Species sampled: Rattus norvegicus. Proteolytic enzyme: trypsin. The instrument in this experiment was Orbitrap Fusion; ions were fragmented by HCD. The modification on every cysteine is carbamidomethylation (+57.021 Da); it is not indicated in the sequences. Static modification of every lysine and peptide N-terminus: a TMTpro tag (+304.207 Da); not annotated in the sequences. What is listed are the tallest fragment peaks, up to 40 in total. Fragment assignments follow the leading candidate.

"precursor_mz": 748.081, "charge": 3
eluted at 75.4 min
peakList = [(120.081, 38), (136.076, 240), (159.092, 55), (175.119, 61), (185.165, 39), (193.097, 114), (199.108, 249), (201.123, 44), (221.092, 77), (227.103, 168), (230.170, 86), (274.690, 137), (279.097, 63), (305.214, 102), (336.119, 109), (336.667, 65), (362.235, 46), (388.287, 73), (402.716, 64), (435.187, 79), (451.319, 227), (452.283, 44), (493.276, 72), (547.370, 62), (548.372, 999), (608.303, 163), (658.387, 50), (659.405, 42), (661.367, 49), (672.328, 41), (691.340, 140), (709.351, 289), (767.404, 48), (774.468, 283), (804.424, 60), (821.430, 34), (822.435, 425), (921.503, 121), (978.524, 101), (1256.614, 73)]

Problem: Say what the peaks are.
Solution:
451.319 → y1 +K
548.372 → y2 +P
274.690 → y2++
774.468 → y4 +PE
661.367 → y9++
362.235 → b1 +G
493.276 → b2 +M
608.303 → b3 +D
709.351 → b4 +T
822.435 → b5 +L
921.503 → b6 +V
978.524 → b7 +G
1256.614 → b9 +YD
659.405 → y3-H2O
691.340 → b4-H2O
804.424 → b5-H2O
193.097 → internal GY-CO
199.108 → internal PE-CO
221.092 → internal GY
227.103 → internal PE
279.097 → internal YD
336.119 → internal GYD
435.187 → internal VGYD
136.076 → immonium Y
305.214 → cleaved tag

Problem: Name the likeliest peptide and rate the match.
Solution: GMDTLVGYDLVPEPK
Certainty: high

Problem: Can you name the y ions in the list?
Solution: y1, y2, y4 and y9.

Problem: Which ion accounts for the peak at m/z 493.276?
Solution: For m/z 493.276, the assignment is b2: the first 2 residues (GM), charge 1+.

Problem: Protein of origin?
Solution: Cytochrome c oxidase subunit 5A, mitochondrial (LOC100361008, A0A8I6A0L0), residues 69 to 83.

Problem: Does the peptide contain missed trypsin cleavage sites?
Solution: None present.